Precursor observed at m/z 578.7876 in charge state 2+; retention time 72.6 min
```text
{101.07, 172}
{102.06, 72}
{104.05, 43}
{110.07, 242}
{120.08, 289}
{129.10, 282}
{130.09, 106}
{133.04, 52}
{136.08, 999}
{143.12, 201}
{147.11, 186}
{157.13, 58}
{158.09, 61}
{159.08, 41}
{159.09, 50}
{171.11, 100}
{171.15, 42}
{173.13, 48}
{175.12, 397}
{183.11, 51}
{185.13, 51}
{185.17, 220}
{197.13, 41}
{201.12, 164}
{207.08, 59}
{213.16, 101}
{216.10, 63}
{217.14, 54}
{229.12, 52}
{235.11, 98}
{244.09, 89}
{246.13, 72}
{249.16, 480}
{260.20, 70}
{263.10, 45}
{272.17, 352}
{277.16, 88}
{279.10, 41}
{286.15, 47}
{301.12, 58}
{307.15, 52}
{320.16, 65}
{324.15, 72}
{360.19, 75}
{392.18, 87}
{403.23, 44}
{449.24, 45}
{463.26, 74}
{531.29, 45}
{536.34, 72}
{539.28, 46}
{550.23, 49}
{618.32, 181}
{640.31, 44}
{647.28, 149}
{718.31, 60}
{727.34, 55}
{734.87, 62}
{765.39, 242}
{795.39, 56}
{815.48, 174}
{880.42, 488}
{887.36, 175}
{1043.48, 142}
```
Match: LYDFSQVER
How sure: firm
Alternative assignments: none
Calculated mass: 1155.5560 Da
Precursor mass error: +4.0 ppm
Share of listed intensity explained: 51%
Bond coverage: 7 of 8
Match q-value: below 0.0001
Protein: Faa2-3p (FAA2-3, A0A1D8PRJ9)
Residues: 274-282
Protein's organism: Candida albicans
Observed mass: 1155.561 Da
Order taken from the database: V7-E8
Explained peaks:
mz,ion
175.12,y1
403.23,y3
531.29,y4
618.32,y5
765.39,y6
880.42,y7
1043.48,y8
277.16,b2
392.18,b3
158.09,y1-NH3
249.16,a2
201.12,internal VE-CO
216.10,internal SQ
229.12,internal VE
235.11,internal FS
263.10,internal DF
279.10,internal YD
101.07,imm Q
102.06,imm E
120.08,imm F
136.08,imm Y

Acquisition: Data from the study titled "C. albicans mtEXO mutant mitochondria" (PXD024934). Origin (species): Candida albicans. Sample details: material: isolated mitochondria; extract: FASP trypsin digest. The digesting enzyme was trypsin. How were the spectra acquired? On LTQ Orbitrap Elite, using HCD.